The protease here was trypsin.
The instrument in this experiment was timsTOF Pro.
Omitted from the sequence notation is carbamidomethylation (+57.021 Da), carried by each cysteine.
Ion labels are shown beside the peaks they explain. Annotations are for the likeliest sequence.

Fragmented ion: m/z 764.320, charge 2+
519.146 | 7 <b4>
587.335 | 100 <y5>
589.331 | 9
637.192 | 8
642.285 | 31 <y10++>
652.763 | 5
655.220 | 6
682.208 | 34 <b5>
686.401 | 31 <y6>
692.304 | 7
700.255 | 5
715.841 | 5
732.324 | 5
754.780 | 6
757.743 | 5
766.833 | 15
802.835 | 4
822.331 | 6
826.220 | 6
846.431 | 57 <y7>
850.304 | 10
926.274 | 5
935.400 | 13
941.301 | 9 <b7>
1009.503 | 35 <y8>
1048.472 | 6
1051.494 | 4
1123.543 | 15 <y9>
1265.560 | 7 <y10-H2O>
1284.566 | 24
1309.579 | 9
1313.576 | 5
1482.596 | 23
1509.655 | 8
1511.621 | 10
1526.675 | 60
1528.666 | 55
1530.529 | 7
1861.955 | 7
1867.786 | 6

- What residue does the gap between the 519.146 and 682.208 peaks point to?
  Gap: 163.062 | Match: tyrosine (Y) | Residue mass: 163.063

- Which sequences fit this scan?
  DECNYCVPELTK - 99%